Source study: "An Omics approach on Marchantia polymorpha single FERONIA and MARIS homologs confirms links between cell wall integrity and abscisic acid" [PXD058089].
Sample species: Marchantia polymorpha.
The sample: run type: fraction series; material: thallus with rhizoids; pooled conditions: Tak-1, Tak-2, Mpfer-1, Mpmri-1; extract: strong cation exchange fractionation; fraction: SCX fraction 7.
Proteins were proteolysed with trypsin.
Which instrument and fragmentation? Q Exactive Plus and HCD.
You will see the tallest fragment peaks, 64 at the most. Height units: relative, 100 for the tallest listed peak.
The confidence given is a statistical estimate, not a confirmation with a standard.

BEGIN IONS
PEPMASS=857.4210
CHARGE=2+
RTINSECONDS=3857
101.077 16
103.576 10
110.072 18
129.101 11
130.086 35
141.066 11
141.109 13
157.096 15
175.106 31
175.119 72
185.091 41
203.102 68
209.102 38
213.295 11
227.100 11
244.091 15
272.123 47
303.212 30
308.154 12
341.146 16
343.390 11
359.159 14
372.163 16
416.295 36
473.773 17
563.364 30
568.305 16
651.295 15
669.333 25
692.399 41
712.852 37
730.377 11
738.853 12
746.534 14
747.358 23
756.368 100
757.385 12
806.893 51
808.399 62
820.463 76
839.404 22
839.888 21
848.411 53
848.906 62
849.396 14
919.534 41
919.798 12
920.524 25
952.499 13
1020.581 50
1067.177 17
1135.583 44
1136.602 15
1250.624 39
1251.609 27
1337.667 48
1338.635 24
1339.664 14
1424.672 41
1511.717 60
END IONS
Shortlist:
1. TTSSSDDTVQEFLKR [0.99]
PTMs: none; Calculated monoisotopic mass: 1712.8217 Da; Intensity explained: 61%; Backbone bonds with an ion: 14 of 14; Protein match: Uncharacterized protein (AXG93_1130s1460, A0A176VHK2); Protein positions: 102-116; Precursor neutral mass: 1712.827 Da
Interpreted peaks:
y1 +R: 175.119
y2 +K: 303.212
y3 +L: 416.295
y4 +F: 563.364
y5 +E: 692.399
y6 +Q: 820.463
y7 +V: 919.534
y8 +T: 1020.581
y9(2+) +D: 568.305
y10 +D: 1250.624
y11 +S: 1337.667
y11(2+): 669.333
y12(2+) +S: 712.852
y13 +S: 1511.717
y13(2+): 756.368
y14(2+) +T: 806.893
b2 +TT: 203.102
y13-H2O(2+): 747.358
b2-H2O: 185.091
b3-H2O: 272.123
b4-H2O: 359.159
a2: 175.106
p-H2O(2+): 848.411
p-NH3(2+): 848.906